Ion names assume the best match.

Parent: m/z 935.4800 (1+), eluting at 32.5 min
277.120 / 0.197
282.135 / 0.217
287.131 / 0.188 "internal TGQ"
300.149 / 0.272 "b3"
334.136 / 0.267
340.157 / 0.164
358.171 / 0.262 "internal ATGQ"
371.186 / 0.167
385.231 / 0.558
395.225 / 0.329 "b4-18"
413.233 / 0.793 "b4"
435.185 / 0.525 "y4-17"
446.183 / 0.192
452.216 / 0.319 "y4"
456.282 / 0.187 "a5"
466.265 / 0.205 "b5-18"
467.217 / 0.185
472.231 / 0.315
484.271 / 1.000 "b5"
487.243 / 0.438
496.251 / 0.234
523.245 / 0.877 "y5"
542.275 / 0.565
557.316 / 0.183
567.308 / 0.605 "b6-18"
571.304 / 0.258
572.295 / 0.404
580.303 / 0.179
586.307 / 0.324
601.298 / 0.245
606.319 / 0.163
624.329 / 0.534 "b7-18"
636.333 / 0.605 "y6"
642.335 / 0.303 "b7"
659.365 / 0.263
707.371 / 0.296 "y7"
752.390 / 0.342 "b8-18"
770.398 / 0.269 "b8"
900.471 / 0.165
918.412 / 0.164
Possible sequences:
1) EVALATGQF 99%
Elemental formula: C42H66N10O14
Monoisotopic mass: 934.4760 Da
Error: -3.5 ppm
Share of listed intensity explained: 58%
Bond coverage: 6 of 8
From protein: Transcription factor Dp-2 (TFDP2, Q14188)
Protein positions: 396-404
Organism: Homo sapiens
Neutral mass: 934.473 Da
Order not fixed by the main ion series: E1-V2, T6-G7

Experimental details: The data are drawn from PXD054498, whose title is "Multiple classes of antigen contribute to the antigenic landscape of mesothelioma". Taxonomy: Homo sapiens. Experimental condition: material: pleural effusion cells; clinical group: epithelioid malignant pleural mesothelioma; extract: HLA class I peptides (W6/32 immunoprecipitation). The peptides were measured without protease digestion. Mass spectrometer: Bruker Daltonics timsTOF series.